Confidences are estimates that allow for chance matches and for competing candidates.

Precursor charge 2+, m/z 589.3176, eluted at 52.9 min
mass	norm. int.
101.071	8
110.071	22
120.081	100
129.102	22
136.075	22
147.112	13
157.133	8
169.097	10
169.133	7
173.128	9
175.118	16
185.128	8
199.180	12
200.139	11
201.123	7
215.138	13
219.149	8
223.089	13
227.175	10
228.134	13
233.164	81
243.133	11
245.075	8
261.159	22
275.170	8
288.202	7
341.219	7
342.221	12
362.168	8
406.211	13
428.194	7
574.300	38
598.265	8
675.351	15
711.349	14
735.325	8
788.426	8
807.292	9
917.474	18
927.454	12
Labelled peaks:
ion	m/z
y_1 +K	147.112
y_2 +Q	275.170
y_3 +M	406.211
y_5 +PA	574.300
y_6 +T	675.351
y_7 +L	788.426
y_8 +E	917.474
b_2 +FI	261.159
y_1-18	129.102
a_2	233.164
int PA	169.097
int LT	215.138
int IE	243.133
int PAMQ	428.194
Q immonium	101.071
F immonium	120.081
Peptide call: FIELTPAMQK
How sure: 0.99
Mods: none
Calculated monoisotopic mass: 1176.6213 Da
Precursor error: -0.5 ppm
Measured neutral mass: 1176.621 Da

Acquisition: Sampled organism(s): Drosophila melanogaster. The digestion used trypsin. Fragment spectra were generated by HCD and measured on Q Exactive.